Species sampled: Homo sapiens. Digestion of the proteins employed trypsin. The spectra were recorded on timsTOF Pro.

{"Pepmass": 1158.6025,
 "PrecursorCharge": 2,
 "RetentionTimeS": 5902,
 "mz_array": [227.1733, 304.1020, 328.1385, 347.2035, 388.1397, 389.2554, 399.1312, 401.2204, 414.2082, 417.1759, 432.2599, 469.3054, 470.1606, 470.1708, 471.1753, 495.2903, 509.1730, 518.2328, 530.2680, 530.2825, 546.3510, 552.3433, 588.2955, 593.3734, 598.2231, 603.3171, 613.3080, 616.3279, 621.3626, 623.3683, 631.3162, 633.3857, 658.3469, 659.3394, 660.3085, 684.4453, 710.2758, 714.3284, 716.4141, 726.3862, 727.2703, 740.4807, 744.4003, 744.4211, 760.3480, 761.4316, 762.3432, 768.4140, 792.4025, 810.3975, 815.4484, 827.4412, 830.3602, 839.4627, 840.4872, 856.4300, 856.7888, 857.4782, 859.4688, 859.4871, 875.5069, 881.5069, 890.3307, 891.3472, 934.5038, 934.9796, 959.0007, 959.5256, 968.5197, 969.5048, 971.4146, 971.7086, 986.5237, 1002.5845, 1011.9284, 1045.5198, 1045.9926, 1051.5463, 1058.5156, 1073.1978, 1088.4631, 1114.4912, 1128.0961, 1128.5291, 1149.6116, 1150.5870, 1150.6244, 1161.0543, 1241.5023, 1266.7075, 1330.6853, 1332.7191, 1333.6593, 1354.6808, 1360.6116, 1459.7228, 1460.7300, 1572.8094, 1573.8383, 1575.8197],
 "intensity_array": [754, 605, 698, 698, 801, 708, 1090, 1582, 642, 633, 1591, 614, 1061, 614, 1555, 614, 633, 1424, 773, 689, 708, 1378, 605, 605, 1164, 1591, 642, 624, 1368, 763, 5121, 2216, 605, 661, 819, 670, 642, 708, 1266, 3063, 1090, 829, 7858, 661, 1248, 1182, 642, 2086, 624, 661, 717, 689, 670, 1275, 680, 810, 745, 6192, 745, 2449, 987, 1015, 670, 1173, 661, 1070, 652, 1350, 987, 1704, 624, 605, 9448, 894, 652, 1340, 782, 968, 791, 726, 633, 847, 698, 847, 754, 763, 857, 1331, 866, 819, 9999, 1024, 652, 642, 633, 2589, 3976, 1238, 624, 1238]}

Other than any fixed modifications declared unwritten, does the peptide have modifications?
Yes. On the peptide: propionamide on C3 and propionamide on C11.

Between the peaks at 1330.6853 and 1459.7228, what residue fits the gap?
They sit 129.0375 apart, and that matches glutamate (E) (residue mass 129.0426).

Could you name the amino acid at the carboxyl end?
K = lysine.

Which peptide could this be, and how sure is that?
LLC[Propionamide]ETLLEPGC[Propionamide]QLESLWVK
Confidence: high, 99%
Could also be: -

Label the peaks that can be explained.
y3 (432.2599), y6 (761.4316), y11 (1330.6853), y12 (1459.7228), y13 (1572.8094), y17 2+ (1045.5198), b2 (227.1733), b3 (401.2204), b4 (530.2680), b5 (631.3162), b6 (744.4003), b7 (857.4782), b8 (986.5237), b5-H2O (613.3080), b6-H2O (726.3862), b7-H2O (839.4627), b8-H2O (968.5197), a5 (603.3171), p-H2O 2+ (1149.6116), y12 isotope (1460.7300)

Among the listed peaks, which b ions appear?
b2, b3, b4, b5, b6, b7 and b8.

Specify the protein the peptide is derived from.
Ribonuclease inhibitor (RNH1, P13489), residues 303 to 321.

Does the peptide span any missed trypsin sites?
None were missed.